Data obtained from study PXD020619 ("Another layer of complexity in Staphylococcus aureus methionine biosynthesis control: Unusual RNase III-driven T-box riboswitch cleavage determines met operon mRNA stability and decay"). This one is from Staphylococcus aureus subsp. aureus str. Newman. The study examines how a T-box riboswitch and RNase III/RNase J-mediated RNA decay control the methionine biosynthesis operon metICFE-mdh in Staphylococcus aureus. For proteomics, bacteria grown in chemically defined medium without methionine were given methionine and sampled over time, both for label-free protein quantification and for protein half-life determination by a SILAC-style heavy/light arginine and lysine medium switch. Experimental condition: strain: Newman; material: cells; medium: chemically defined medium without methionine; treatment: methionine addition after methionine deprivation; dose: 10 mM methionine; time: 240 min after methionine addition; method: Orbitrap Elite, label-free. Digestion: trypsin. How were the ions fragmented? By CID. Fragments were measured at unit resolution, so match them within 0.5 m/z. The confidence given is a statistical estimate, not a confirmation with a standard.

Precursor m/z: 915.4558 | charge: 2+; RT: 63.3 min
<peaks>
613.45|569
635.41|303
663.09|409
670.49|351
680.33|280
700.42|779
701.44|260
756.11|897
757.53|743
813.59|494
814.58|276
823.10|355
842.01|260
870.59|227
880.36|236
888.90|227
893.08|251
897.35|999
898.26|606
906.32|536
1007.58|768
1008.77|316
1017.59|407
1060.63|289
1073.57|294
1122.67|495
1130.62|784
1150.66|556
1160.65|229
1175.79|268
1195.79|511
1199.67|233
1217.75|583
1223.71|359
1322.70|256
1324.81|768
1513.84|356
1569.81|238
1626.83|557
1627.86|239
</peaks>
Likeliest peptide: FGDSVTTDH[Carbamidomethyl]ISPAGAIGK
Assignment confidence: likely
Lower-ranked matches: none
Neutral mass: 1828.897 Da
Labelled peaks: 756.11 = y15++; 1130.62 = b10; 700.42 = y8; 1007.58 = y10; 1324.81 = y13; 757.53 = b15++; 1217.75 = b11; 613.45 = y7; 1626.83 = b16; 906.32 = prec-H2O++; 1122.67 = y11; 813.59 = y9; 663.09 = y13++; 1017.59 = b9; 1223.71 = y12; 1513.84 = b15; 1008.77 = y10 isotope; 680.33 = a7; 814.58 = y9 isotope; 842.01 = y17++; 701.44 = y8 isotope; 1627.86 = b16 isotope; 1199.67 = b11-H2O